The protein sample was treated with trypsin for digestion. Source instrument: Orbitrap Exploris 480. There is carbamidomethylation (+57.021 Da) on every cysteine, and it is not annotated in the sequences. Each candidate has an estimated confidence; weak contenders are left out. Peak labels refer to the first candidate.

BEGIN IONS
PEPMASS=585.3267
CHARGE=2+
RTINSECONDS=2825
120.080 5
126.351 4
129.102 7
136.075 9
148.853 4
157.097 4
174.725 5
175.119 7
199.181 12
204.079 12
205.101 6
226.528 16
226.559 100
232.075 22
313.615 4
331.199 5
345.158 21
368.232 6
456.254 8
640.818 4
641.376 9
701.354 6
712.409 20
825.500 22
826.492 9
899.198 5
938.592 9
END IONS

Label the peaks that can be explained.
175.119 y1, 641.376 y6, 712.409 y7, 825.500 y8, 938.592 y9, 232.075 b2, 345.158 b3, 368.232 y3-NH3, 204.079 a2

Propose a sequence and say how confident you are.
CAIIAAANPIR
Confidence: 99%

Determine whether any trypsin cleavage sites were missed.
There are none.